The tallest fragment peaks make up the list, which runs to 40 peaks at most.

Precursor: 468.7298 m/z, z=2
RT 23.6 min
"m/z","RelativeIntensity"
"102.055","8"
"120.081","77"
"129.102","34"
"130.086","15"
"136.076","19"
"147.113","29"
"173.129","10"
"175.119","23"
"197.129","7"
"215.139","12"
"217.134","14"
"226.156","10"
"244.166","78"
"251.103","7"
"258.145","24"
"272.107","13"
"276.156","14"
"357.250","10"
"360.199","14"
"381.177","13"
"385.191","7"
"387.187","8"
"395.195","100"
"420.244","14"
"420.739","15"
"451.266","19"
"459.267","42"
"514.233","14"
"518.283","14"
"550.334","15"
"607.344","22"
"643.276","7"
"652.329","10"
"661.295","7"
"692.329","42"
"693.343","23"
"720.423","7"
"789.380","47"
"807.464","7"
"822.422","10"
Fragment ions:
- y1, 147.113
- y2, 276.156
- y4, 518.283
- y5, 692.329
- y6, 789.380
- y6²⁺, 395.195
- y1-H2O, 129.102
- y1-NH3, 130.086
- y2-H2O, 258.145
- y3-H2O, 387.187
- a2, 217.134
- int(PC(pam)), 272.107
- int(PC(pam)L), 385.191
- int(PC(pam)LE), 514.233
- int(PC(pam)LEE), 643.276
- imm E, 102.055
- imm F, 120.081
Rank 1: FPC(pam)LEEK (good, 90%)
Chemical formula: C42H65N9O13S | Bonds covered: 5 of 6 | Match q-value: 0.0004 | Protein: RNA cytidine acetyltransferase (NAT10, Q9H0A0) | Location: 656-662 | Organism: Homo sapiens | Residues the ladder does not order: L4-E5

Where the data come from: The material is from Homo sapiens. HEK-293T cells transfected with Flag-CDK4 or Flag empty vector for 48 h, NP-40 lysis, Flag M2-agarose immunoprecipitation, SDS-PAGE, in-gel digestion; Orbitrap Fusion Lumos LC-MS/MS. Enzyme used for proteolysis: trypsin. Acquisition details: instrument Orbitrap Fusion Lumos, fragmentation HCD.